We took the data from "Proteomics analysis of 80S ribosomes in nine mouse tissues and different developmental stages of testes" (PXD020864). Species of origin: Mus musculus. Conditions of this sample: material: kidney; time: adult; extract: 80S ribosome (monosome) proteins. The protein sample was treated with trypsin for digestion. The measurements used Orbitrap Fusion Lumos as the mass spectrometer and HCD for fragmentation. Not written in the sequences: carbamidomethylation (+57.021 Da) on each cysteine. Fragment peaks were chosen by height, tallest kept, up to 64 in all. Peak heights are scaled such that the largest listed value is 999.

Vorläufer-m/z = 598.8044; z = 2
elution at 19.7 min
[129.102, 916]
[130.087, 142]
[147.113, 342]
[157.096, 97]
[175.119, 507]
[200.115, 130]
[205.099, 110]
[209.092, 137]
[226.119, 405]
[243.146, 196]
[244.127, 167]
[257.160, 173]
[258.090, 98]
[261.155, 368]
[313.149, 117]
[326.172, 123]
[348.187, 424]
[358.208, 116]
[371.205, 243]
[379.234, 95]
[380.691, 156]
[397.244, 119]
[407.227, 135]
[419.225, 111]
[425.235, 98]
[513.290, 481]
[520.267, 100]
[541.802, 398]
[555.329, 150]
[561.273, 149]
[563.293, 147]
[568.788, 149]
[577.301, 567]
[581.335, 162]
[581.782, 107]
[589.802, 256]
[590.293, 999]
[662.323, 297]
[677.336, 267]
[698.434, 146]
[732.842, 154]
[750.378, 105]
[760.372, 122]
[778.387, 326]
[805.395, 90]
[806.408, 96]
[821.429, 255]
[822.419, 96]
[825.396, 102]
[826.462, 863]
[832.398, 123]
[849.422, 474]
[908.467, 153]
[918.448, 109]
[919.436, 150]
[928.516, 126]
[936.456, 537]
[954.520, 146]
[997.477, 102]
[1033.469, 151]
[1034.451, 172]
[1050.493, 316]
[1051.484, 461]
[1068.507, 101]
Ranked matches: {"(carb)-RLSYNTASNK": "85%", "something else": "15%"}
Mods: carbamylation on the N-terminus
Precursor mass error: -0.3 ppm
Share of listed intensity explained: 48%
Bonds covered: 7 of 9
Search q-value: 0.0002
From protein: Large ribosomal subunit protein eL34 (Rpl34, Q9D1R9)
Residues: 10-19
Stretches of unproven order: L2-Y4
Marked peaks:
| m/z | ion |
|---|---|
| 129.102 | y1-18 |
| 130.087 | y1-17 |
| 147.113 | y1 |
| 200.115 | b1 |
| 243.146 | y2-18 |
| 244.127 | y2-17 |
| 261.155 | y2 |
| 348.187 | y3 |
| 380.691 | b6-18^2 |
| 419.225 | y4 |
| 520.267 | y5 |
| 563.293 | b4 |
| 589.802 | prec-18^2 |
| 590.293 | prec-17^2 |
| 677.336 | b5 |
| 760.372 | b6-18 |
| 778.387 | b6 |
| 821.429 | a7 |
| 832.398 | b7-17 |
| 849.422 | b7 |
| 918.448 | b8-18 |
| 919.436 | b8-17 |
| 936.456 | b8 |
| 1033.469 | b9-17 |
| 1050.493 | b9 |